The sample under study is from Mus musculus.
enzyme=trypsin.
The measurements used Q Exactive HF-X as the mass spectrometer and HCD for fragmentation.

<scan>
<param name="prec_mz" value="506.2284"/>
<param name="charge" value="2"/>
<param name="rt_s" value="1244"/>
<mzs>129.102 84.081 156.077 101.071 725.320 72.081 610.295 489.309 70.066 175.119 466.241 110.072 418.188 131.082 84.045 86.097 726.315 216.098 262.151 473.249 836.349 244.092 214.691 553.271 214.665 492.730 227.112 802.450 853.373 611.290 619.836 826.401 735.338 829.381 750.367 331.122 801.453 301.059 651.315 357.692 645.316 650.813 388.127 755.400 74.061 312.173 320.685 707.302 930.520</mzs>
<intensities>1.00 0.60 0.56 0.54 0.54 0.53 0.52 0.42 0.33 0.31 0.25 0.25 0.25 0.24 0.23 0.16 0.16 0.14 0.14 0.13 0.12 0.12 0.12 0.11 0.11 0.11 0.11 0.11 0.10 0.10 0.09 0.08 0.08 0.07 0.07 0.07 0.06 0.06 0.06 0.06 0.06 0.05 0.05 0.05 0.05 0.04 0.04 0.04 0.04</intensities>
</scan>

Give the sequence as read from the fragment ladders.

The neutral mass calculated from the precursor m/z 506.2284 and charge 2+ is 1010.442 Da.

y ladder (C-terminus first), start = water + proton (19.018):
y1 175.119: +156.101 = R
y2 262.151: +87.032 = S
y4 466.241: +204.090 = a gap that fits F + G (order open)
y5 553.271: +87.030 = S
y6 610.295: +57.024 = G
y7 725.320: +115.025 = D
y8 853.373: +128.053 = Q
Last y -> MH+ (whole peptide): 158.08 = a gap that fits A + S, or G + T (order open)

Together the steps give [158.08 Da]QDGS[204.090 Da]SR, with each open stretch written as its mass.

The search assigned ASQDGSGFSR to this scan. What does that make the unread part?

Gap 158.08 -> AS (158.069)
Gap 204.090 -> GF (204.090)
The whole peptide comes to 1010.442 Da, against 1010.442 measured.

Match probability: 99%
Ions assigned: immonium Q = 101.07; y7 = 725.32; y6 = 610.30; y1 = 175.12; y4 = 466.24; y8-H2O++ = 418.19; a2 = 131.08; immonium Q-NH3 = 84.05; y2 = 262.15; y8-NH3 = 836.35; y5 = 553.27; y8 = 853.37; internal SQD = 331.12; y7-H2O = 707.30